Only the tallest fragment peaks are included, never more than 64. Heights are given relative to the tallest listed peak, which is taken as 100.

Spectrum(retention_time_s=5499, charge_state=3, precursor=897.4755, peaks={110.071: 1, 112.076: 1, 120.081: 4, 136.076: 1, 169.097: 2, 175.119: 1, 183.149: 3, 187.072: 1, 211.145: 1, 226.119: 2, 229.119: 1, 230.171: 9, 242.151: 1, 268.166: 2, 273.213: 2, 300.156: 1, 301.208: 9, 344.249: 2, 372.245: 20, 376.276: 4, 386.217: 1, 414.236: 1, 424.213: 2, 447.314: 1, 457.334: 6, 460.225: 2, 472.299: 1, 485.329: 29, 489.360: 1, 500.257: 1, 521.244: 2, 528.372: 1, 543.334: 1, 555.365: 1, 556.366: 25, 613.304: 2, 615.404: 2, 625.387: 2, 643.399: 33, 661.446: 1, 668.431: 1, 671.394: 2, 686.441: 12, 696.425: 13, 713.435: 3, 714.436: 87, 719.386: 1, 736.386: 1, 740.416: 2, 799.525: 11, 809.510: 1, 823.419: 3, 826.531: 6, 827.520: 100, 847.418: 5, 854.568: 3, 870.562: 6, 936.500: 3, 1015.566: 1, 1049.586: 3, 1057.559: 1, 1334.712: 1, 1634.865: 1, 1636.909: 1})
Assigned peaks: y1 175.119 | y3 386.217 | y4 500.257 | y6 736.386 | y7 823.419 | y8 936.500 | y9 1049.586 | y12 1334.712 | b2 472.299 | b3 543.334 | b4 671.394 | b7 1057.559 | a4 643.399 | Imm-H 110.071 | intact tag 230.171
Proposed peptide: (tmt)-LEAQC(cam)P(ox)IGELDAVLLSHVNPNR (30%)
Measured neutral mass: 2689.405 Da

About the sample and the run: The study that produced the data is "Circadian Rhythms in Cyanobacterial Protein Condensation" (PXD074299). The sample was sourced from Synechococcus elongatus PCC 7942 = FACHB-805. Digestion enzyme: trypsin. The spectra come from Orbitrap Fusion Lumos, and fragmentation was by HCD.